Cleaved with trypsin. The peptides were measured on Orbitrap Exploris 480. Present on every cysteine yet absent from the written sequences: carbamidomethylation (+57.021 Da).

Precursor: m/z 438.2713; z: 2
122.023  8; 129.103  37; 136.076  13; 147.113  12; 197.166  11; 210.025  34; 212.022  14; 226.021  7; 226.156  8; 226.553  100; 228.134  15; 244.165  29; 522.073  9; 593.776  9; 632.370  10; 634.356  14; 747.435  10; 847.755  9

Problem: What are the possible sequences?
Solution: KINIYPK (confidence 98%)

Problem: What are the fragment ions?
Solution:
| m/z | ion |
|---|---|
| 129.103 | y1-H2O |
| 136.076 | immonium Y |
| 147.113 | y1 |
| 226.156 | b4-H2O++ |
| 244.165 | y2 |
| 632.370 | b5 |
| 634.356 | y5 |
| 747.435 | y6 |